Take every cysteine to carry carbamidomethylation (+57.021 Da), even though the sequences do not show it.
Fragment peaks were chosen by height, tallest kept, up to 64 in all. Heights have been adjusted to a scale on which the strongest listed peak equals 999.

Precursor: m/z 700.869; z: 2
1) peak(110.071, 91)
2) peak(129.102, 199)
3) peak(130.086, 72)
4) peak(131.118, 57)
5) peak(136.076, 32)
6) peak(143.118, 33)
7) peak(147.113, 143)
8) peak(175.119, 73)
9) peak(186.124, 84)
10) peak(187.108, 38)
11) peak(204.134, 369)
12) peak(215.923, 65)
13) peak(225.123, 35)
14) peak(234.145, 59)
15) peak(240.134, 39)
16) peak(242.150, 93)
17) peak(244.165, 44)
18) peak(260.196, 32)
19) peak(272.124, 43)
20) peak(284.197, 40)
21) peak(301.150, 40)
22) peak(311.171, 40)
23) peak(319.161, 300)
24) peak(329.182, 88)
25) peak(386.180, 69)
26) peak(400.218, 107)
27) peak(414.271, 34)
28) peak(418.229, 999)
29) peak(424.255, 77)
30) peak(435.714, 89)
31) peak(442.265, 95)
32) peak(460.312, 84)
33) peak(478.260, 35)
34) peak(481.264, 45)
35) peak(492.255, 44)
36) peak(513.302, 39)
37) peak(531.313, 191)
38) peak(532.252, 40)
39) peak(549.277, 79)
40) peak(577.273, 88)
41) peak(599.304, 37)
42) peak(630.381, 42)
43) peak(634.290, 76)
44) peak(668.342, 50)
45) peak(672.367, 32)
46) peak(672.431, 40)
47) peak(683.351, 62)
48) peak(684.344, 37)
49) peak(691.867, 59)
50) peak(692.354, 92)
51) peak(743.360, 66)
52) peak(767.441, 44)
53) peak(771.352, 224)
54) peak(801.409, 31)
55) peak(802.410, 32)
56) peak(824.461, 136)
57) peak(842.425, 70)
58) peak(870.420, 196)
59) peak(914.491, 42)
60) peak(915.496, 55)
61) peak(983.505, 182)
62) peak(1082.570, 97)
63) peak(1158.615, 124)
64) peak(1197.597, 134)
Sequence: (pyro)-QLTNHGHVLVDGK - 99%
Matched intensity: 77%; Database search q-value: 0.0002
Ions assigned:
110.071	imm. H
129.102	y1-H2O
130.086	y1-NH3
147.113	y1
186.124	y2-H2O
187.108	y2-NH3
204.134	y2
225.123	b2
272.124	int(VDG)
301.150	y3-H2O
311.171	int(LTN-H2O)
319.161	y3
329.182	int(LTN)
386.180	b7²⁺
400.218	y4-H2O
418.229	y4
435.714	b8²⁺
481.264	y9²⁺
492.255	b9²⁺
513.302	y5-H2O
531.313	y5
549.277	a5
577.273	b5
599.304	b11²⁺
630.381	y6
634.290	b6
691.867	precursor-H2O²⁺
692.354	precursor-NH3²⁺
743.360	a7
767.441	y7
771.352	b7
824.461	y8
842.425	a8
870.420	b8
983.505	b9
1082.570	b10
1197.597	b11

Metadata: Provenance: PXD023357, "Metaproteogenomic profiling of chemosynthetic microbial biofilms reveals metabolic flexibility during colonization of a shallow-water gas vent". Sample conditions: organism: microbial mat metagenome (Epsilon- and Gammaproteobacteria); material: filamentous microbial biofilm; setting: shallow-water marine gas vent, about 3 m depth; extract: total protein, Laemmli buffer and urea, in-gel trypsin digest; method: label-free nanoLC-MS/MS, C18, Q Exactive HF, data-dependent acquisition. The sample was digested using trypsin.